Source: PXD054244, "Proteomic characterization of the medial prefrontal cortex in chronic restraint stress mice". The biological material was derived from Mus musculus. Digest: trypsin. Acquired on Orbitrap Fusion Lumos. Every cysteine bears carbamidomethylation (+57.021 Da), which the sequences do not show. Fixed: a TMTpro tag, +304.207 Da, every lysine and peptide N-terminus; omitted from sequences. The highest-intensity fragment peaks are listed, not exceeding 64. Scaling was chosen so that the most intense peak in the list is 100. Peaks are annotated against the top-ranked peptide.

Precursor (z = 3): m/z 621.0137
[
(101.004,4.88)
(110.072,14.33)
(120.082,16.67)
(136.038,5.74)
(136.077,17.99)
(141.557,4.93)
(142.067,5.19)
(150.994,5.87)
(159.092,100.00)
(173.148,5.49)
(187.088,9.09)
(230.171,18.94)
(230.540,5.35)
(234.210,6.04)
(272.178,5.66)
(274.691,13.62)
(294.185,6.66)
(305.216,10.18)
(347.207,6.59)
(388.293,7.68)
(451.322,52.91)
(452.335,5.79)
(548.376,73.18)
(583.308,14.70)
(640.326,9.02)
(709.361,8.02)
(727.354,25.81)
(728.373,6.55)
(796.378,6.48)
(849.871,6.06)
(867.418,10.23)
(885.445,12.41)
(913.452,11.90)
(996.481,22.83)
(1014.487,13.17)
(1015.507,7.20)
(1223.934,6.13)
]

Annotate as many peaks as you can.
136.077 Y immonium; 159.092 W immonium; 274.691 y2++; 305.216 intact tag; 451.322 y1; 548.376 y2; 583.308 b2; 640.326 b3; 709.361 b4-H2O; 727.354 b4; 885.445 a5; 913.452 b5; 996.481 b6-H2O; 1014.487 b6

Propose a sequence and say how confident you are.
1. YDGSWTWLPK (very high, 99%)

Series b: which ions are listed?
b2, b3, b4, b5 and b6.

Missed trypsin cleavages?
The peptide contains none.

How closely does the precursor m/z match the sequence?
The m/z should be 621.0095 in theory, so the error is +6.7 ppm.

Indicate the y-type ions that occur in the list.
y1 and y2.